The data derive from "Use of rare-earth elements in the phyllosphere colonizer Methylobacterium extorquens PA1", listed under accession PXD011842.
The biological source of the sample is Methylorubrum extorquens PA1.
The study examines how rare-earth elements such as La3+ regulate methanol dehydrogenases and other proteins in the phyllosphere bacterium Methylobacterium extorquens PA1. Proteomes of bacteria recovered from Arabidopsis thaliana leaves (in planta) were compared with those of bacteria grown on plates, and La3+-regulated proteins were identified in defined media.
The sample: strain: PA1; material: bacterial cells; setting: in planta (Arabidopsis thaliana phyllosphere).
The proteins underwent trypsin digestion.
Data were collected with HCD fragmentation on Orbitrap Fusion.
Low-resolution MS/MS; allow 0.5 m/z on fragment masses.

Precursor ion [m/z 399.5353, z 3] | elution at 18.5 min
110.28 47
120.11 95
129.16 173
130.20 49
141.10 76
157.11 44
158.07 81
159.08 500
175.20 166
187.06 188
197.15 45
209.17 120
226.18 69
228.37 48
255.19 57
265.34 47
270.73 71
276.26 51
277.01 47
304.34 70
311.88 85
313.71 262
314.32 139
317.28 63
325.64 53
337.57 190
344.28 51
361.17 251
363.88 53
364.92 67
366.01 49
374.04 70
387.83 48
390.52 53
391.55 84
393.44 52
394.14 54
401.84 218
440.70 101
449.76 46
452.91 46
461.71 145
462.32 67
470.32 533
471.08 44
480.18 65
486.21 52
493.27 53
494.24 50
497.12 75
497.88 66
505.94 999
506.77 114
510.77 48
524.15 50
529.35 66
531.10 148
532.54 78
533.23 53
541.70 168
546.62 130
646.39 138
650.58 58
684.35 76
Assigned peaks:
y1-NH3 158.07
imm. W 159.08
y1 175.20
b2 187.06
y8+++ 337.57
y2 361.17
y6++ 401.84
y7++ 470.32
y8++ 505.94
y4 531.10
y9++ 541.70
y5 646.39
First choice: DAAHRDGIWR
Confidence in the match: 0.99
Modified residues: none; Mass error: -0.5 ppm; Explained intensity: 49%; Backbone bonds with an ion: 8 of 9; Precursor neutral mass: 1195.584 Da